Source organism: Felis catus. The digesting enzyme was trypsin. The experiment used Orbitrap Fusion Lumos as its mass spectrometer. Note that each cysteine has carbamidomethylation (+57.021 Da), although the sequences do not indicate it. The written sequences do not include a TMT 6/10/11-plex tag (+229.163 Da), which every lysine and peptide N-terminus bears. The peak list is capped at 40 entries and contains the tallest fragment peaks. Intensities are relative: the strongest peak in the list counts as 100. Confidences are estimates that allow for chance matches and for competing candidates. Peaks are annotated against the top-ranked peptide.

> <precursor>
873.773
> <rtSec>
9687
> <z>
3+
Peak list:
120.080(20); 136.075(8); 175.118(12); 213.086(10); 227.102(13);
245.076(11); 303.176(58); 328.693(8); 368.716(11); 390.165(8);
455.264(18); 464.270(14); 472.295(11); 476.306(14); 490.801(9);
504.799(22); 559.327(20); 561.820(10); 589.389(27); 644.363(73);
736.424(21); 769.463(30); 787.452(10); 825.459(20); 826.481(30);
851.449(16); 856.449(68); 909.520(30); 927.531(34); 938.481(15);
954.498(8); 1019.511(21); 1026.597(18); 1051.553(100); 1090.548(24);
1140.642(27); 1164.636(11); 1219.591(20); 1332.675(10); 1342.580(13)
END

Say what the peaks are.
120.080 -> imm. F | 136.075 -> imm. Y | 175.118 -> y1 | 390.165 -> int. PEY | 476.306 -> b2 | 589.389 -> b3 | 736.424 -> b4 | 787.452 -> b5-CH4SO | 825.459 -> y6 | 851.449 -> b5 | 938.481 -> b6 | 954.498 -> y7 | 1051.553 -> y8 | 1164.636 -> y9 | 1342.580 -> b9

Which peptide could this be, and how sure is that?
1. VFIM(+15.99)DSCDELIPEYLNFIR 0.99

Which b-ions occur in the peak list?
b2, b3, b4, b5, b6 and b9.